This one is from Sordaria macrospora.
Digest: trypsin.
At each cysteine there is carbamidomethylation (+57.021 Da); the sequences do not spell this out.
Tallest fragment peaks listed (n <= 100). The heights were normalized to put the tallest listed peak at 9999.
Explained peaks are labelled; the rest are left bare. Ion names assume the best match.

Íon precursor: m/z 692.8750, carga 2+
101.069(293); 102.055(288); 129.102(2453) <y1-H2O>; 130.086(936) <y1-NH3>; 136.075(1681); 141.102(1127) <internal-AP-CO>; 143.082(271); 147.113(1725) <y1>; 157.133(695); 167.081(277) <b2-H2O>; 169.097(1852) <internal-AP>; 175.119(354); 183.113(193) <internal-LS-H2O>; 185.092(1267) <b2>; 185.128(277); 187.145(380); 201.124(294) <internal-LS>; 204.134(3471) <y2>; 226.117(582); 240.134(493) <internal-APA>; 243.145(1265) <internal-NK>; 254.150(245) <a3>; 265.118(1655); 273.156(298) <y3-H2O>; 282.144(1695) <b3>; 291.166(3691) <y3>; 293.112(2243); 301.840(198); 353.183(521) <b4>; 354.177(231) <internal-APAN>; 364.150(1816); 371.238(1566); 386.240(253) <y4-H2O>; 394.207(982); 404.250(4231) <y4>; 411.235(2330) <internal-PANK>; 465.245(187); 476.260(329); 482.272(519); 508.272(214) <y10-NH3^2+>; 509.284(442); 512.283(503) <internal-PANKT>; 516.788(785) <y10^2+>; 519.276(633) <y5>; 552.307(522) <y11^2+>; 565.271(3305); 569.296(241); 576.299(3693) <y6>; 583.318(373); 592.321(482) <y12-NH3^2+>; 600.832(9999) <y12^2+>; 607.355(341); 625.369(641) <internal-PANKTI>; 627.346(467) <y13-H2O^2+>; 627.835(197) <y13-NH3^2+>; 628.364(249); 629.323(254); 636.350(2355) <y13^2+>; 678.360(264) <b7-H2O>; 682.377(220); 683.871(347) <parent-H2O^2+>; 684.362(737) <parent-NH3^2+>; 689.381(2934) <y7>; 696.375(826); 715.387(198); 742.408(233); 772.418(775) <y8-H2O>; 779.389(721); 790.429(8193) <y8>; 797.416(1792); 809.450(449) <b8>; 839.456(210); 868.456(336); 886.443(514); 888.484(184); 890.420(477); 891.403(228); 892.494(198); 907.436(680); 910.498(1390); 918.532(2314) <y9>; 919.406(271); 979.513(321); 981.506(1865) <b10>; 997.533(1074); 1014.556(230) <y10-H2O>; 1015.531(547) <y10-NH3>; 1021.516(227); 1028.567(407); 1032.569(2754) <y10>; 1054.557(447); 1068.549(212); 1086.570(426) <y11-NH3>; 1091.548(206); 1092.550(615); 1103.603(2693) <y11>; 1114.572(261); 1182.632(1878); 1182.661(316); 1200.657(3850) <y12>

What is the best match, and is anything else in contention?
(+42.01)-AAPANKTIGDLSGK
P(correct): 99%

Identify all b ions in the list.
b2, b3, b4, b8 and b10.

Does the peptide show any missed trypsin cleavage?
1, after K6.

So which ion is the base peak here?
The annotation at m/z 600.832 is y12^2+, which stands for the last 12 residues (PANKTIGDLSGK), charge 2+.